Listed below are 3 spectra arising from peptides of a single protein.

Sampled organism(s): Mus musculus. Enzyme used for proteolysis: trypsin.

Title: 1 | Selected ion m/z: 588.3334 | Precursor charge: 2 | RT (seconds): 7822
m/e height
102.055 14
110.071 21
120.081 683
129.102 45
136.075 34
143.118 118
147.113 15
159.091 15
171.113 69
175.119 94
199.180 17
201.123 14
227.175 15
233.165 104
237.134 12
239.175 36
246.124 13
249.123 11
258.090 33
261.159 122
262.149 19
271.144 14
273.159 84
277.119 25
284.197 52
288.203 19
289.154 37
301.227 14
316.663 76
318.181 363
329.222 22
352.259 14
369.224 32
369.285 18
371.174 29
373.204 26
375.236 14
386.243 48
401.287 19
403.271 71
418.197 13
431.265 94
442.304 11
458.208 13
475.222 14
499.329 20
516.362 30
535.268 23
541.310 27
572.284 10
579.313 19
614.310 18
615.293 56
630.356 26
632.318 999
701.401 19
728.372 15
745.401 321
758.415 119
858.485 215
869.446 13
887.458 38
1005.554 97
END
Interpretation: GLFLLPC[Carbamidomethyl]LSR (99%)
Annotation: 120.08 is Imm-F, 143.12 is a2+, 171.11 is b2+, 175.12 is y1+, 199.18 is internal LL-CO, 201.12 is internal LS, 227.18 is internal LL, 233.17 is internal LF-CO, 258.09 is internal PC[Carbamidomethyl], 261.16 is internal LF, 262.15 is y2+, 316.66 is y5++, 318.18 is b3+, 371.17 is internal LPC[Carbamidomethyl], 373.20 is y6++, 375.24 is y3+, 403.27 is a4+, 431.27 is b4+, 458.21 is internal PC[Carbamidomethyl]LS, 535.27 is y4+, 614.31 is y5-H2O+, 615.29 is y5-NH3+, 632.32 is y5+, 728.37 is y6-NH3+, 745.40 is y6+, 858.49 is y7+, 1005.55 is y8+

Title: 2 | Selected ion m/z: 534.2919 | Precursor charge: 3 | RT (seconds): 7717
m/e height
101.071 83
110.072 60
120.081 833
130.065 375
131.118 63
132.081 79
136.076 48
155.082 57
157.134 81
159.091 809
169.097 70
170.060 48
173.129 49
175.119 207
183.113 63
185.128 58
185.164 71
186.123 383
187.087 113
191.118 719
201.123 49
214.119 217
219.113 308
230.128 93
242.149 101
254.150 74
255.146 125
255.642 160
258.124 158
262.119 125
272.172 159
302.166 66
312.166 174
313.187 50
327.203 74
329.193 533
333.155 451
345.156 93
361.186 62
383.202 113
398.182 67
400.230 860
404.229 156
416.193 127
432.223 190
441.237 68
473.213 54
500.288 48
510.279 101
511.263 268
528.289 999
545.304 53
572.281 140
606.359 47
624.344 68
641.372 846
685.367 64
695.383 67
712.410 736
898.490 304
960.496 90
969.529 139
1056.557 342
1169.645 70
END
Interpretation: AFNVISAWALQAGPR (99%)
Annotation: 101.07 is Imm-Q, 120.08 is Imm-F, 155.08 is internal GP, 157.13 is internal AL-CO, 159.09 is Imm-W, 173.13 is internal IS-CO, 175.12 is y1+, 183.11 is internal IS-H2O, 185.13 is internal AL, 186.12 is internal NV-CO, 191.12 is a2+, 201.12 is internal IS, 214.12 is internal NV, 219.11 is b2+, 230.13 is internal AW-CO, 242.15 is internal LQ, 255.15 is y2-NH3+, 258.12 is internal AW, 262.12 is internal FN, 272.17 is y2+, 312.17 is y3-NH3+, 313.19 is internal ALQ, 327.20 is internal NVI, 329.19 is y3+, 333.16 is b3+, 345.16 is internal SAW, 361.19 is internal FNV, 383.20 is y4-NH3+, 400.23 is y4+, 404.23 is a4+, 416.19 is internal SAWA, 432.22 is b4+, 441.24 is y8-NH3++, 511.26 is y5-NH3+, 528.29 is y5+, 545.30 is b5+, 624.34 is y6-NH3+, 641.37 is y6+, 685.37 is b7-H2O+, 695.38 is y7-NH3+, 712.41 is y7+, 898.49 is y8+, 960.50 is b9+, 969.53 is y9+, 1056.56 is y10+, 1169.65 is y11+

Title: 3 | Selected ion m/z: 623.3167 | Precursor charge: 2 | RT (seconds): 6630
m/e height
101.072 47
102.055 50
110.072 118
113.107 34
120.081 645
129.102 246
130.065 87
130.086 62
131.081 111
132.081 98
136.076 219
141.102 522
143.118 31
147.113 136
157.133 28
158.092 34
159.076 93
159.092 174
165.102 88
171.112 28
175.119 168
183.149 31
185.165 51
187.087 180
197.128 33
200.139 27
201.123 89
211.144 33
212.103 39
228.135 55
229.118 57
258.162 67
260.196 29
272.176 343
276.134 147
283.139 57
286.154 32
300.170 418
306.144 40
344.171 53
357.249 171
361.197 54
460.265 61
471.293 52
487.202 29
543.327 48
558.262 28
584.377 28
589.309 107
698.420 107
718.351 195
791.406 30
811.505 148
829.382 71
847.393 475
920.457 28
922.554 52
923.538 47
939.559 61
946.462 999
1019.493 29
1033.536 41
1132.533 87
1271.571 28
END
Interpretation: LWVEEEVWR (99%)
Annotation: 102.06 is Imm-E, 158.09 is y1-NH3+, 159.09 is Imm-W, 175.12 is y1+, 201.12 is internal VE-CO, 229.12 is internal VE, 272.18 is a2+, 286.15 is y4-H2O++, 300.17 is b2+, 344.17 is y2-NH3+, 361.20 is y2+, 460.27 is y3+, 487.20 is internal VEEE, 558.26 is y8-NH3++, 589.31 is y4+, 718.35 is y5+, 829.38 is y6-H2O+, 847.39 is y6+, 946.46 is y7+, 1132.53 is y8+
Another precursor seems to contribute: SAFQINLNPLK (2+), giving 147.11 is y1+, 159.08 is b2+, 260.20 is y2+, 306.14 is b3+, 357.25 is y3+, 471.29 is y4+, 584.38 is y5+, 698.42 is y6+, 811.51 is y7+, 939.56 is y8+

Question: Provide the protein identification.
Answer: Metalloreductase STEAP3 (Steap3, Q8CI59).

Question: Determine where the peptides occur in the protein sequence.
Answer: AFNVISAWALQAGPR (145-159), LWVEEEVWR (348-356), GLFLLPCLSR (447-456).

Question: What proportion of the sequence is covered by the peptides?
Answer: 7% (34 of 488 residues).